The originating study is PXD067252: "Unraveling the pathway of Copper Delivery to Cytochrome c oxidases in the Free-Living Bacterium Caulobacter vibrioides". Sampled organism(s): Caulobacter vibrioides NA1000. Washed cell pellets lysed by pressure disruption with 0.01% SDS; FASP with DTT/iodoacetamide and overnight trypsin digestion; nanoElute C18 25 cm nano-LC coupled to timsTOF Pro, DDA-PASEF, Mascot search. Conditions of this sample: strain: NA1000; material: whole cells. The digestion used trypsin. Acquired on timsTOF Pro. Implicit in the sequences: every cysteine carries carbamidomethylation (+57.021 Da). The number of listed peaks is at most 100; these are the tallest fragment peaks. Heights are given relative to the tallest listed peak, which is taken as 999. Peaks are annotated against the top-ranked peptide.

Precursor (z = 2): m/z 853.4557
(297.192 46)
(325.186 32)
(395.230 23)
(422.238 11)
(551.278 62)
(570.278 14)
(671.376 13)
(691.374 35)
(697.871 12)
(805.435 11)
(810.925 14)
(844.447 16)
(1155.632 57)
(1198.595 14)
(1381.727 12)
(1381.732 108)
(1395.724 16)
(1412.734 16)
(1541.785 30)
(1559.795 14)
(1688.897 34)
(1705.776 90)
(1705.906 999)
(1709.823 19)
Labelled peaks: y(3) 395.23 | y(5) 671.38 | y(9) 1155.63 | y(11) 1381.73 | y(11)^2 691.37 | b(4) 325.19 | b(5) 422.24 | b(6) 551.28 | b(11) 1198.60 | b(13) 1412.73 | b(14) 1559.80 | b(13)-18^2 697.87 | b(14)-18 1541.79 | a(4) 297.19 | prec-18^2 844.45 | prec 1705.91
Proposed sequence: PGGLPEPHHLYITFK
Conf.: near certain, 99%
Chemical formula: C82H120N20O20
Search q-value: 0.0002
Source protein: Adapter for ClpXP proteolysis of tmRNA-tagged proteins SspB (sspB, A0A0H3C8F2)
Organism: Caulobacter vibrioides
Precursor neutral mass: 1704.897 Da